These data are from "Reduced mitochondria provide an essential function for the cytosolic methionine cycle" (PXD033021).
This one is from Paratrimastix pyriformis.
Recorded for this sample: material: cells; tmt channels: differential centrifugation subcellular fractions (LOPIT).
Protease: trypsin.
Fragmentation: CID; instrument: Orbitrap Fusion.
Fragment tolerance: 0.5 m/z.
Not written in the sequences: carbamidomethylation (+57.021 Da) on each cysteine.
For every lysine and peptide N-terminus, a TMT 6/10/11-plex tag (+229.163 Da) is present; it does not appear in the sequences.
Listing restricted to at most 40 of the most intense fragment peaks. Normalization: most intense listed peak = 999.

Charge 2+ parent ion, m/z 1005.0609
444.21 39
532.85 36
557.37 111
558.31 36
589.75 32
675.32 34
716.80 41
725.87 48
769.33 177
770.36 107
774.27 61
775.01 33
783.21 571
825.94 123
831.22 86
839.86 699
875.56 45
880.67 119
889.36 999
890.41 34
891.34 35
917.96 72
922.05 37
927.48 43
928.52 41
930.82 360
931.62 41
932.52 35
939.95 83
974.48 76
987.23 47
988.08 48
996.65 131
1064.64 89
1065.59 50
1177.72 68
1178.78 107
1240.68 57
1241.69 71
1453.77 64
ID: ITLPDGTHLGNTDIVTL
P(correct): 0.99
Not ruled out: none in contention
Chemical formula: C86[13C]4H150N21[15N]O29
Theoretical neutral mass: 2008.1044 Da
Mass error: +1.4 ppm
Backbone bonds with an ion: 8 of 16
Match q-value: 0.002
From protein: Pyruvate, phosphate dikinase (PPDK, A0SNX6)
Species: Paratrimastix pyriformis
Observed mass: 2008.107 Da
Cleavage: one end was not made by the enzyme
Order not shown by the fragments: I1-T2, P4-D5, G6-H8, G10-I14
Ion assignments:
444.21 b2
557.37 b3
558.31 b3 iso1
769.33 b5
770.36 b5 iso1
783.21 b13++ or y15++
839.86 b14++
889.36 b15++
939.95 b16++
1064.64 b8
1177.72 b9
1240.68 y12